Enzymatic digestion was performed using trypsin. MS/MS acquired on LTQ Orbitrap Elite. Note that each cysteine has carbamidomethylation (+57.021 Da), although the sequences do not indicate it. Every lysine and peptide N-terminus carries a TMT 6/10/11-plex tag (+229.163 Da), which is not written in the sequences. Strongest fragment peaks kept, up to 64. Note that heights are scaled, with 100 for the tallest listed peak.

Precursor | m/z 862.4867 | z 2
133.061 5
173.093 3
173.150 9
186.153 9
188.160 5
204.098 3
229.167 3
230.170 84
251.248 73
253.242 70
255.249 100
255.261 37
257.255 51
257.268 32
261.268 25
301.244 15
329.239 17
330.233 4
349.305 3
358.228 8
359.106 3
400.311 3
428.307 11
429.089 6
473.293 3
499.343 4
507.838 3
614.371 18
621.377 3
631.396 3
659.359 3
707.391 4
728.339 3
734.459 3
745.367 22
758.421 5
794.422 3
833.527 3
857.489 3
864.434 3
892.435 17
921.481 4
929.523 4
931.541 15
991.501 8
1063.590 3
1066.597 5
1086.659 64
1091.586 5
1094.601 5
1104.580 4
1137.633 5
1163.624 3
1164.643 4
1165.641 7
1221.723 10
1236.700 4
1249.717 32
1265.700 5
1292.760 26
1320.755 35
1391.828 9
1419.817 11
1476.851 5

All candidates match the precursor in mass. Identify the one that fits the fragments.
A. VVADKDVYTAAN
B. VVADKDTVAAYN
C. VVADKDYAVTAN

C
Matched ions (b and y): 7 for A, 6 for B and 10 for C.

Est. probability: 99%
Peaks accounted for: 133.06 y1; 204.10 y2; 329.24 b1; 428.31 b2; 499.34 b3; 614.37 b4; 1086.66 b6; 1249.72 b7; 1320.76 b8; 1419.82 b9; 301.24 a1; 400.31 a2; 1221.72 a7; 1292.76 a8; 1391.83 a9; 659.36 int. ADKD; 707.39 int. KDYA; 230.17 cleaved tag